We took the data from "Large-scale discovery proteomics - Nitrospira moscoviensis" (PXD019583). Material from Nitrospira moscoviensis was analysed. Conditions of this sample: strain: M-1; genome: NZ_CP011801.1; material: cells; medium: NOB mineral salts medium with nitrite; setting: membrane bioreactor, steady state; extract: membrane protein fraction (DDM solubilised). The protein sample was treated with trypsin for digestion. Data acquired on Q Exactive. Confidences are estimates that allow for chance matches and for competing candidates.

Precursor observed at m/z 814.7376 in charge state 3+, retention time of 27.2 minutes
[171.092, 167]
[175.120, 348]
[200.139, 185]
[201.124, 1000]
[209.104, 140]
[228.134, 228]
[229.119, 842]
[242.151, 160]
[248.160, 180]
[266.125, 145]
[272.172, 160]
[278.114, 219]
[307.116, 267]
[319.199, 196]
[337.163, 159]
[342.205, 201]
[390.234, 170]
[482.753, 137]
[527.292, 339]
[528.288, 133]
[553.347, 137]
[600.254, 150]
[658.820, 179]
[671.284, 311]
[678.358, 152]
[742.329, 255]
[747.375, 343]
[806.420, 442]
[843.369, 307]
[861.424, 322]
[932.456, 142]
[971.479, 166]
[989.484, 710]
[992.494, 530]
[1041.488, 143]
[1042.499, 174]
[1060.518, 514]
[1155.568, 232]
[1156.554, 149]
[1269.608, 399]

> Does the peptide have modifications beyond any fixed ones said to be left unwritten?
No, nothing to report.

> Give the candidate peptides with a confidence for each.
  DLIQAHQWYNLAGANGYHAATK, probability 0.99

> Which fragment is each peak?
{"int(NL-CO)": 200.139, "a2": 201.124, "int(AH)": 209.104, "int(NL)": 228.134, "b2": 229.119, "int(IQ)": 242.151, "y2": 248.160, "int(HQ)": 266.125, "int(YN)": 278.114, "y3": 319.199, "y6-NH3++": 337.163, "b3": 342.205, "y4": 390.234, "y5": 527.292, "b6": 678.358, "y7": 747.375, "b7": 806.420, "y8": 861.424, "y9": 932.456, "y10-H2O": 971.479, "y10": 989.484, "b8": 992.494, "y11-H2O": 1042.499, "y11": 1060.518, "b9": 1155.568, "y12-NH3": 1156.554, "b10": 1269.608}

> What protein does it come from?
Beta-lactamase (NITMOv2_1479, A0A0K2GAC8), residues 139 to 160.

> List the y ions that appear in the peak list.
y2, y3, y4, y5, y7, y8, y9, y10 and y11.

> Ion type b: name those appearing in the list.
b2, b3, b6, b7, b8, b9 and b10.